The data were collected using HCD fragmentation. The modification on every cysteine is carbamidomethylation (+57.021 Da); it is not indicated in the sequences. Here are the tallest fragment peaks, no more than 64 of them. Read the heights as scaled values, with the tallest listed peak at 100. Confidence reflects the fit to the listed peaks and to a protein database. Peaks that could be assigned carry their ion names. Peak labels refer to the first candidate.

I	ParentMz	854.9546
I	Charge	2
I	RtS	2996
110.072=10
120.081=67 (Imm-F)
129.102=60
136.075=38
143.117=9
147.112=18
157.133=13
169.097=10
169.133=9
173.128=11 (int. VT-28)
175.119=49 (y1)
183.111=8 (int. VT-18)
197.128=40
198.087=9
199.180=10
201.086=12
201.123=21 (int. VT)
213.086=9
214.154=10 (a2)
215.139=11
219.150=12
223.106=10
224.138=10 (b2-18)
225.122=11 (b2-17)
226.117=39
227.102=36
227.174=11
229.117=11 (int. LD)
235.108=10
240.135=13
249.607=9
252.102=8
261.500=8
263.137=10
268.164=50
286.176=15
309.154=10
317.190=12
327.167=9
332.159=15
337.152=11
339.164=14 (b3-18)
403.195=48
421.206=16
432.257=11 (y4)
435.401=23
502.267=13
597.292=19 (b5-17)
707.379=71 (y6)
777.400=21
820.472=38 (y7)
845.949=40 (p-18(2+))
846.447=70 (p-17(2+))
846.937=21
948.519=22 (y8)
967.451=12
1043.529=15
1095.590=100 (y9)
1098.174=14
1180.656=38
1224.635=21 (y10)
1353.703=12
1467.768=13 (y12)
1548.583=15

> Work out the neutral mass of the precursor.
Neutral mass: 1707.895 Da; formula: (m/z − 1.00728) × 2.

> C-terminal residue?
R, arginine.

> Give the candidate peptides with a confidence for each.
QLDKEFQLFQGVTR (firm)

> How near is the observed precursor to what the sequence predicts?
A theoretical m/z of 854.9545 puts the error at +0.1 ppm.